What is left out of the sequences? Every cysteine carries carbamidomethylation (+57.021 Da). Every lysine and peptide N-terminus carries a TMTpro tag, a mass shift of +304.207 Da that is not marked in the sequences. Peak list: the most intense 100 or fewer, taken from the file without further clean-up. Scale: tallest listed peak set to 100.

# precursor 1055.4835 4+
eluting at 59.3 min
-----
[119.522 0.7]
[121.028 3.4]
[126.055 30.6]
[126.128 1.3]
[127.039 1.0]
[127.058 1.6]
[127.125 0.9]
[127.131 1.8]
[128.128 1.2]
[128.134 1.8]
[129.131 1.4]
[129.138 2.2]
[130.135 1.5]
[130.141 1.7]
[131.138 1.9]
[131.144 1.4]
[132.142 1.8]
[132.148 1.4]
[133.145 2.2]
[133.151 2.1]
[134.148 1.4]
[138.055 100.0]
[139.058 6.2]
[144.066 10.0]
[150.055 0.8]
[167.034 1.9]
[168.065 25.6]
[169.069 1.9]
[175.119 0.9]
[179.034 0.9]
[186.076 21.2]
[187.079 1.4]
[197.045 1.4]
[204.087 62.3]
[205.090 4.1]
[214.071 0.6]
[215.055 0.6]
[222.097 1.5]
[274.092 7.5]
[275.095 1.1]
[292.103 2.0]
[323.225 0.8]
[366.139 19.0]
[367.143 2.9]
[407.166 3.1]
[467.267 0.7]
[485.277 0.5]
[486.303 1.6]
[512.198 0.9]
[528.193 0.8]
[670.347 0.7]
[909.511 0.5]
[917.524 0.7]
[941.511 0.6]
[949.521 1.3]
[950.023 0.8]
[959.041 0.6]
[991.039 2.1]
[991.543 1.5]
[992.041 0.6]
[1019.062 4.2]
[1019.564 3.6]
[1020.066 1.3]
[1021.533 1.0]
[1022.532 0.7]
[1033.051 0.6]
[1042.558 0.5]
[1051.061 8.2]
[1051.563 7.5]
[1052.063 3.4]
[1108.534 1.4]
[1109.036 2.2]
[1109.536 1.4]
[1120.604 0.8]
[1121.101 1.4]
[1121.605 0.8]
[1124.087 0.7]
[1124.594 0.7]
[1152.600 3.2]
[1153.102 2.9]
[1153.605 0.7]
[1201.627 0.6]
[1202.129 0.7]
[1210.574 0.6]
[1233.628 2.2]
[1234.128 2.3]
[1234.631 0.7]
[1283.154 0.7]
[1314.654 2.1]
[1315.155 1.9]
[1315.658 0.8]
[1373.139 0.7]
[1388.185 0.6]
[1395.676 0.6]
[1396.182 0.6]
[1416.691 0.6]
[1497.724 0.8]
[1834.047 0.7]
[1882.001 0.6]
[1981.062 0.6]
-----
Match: unknown
Observed mass: 4217.905 Da

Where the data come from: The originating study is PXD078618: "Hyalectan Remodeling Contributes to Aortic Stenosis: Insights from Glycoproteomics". Sampled organism(s): Homo sapiens. Digestion of the proteins employed trypsin. Acquisition details: instrument Orbitrap Ascend, fragmentation HCD.